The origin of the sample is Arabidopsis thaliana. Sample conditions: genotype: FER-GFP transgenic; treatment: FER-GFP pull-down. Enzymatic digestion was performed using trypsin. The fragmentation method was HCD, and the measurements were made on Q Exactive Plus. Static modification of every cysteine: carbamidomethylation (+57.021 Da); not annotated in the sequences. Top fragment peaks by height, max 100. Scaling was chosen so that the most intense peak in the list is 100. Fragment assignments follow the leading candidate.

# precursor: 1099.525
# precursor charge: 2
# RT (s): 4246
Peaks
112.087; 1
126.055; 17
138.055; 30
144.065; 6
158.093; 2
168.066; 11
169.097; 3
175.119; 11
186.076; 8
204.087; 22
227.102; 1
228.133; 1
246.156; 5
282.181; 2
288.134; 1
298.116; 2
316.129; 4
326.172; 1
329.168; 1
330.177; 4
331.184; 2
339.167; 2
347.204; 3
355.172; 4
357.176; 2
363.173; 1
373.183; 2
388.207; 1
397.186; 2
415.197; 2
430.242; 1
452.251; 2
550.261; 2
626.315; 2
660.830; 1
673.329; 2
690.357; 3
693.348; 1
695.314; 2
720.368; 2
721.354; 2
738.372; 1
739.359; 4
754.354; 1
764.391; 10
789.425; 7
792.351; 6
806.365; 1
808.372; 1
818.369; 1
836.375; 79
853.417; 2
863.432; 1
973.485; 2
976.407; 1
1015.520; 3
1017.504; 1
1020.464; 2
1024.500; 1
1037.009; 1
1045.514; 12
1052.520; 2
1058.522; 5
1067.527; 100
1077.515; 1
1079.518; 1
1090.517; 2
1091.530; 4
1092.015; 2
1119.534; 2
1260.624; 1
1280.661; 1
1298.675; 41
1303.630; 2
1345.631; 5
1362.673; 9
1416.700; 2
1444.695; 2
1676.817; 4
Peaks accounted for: none
Match: no confident match
Observed mass: 2197.035 Da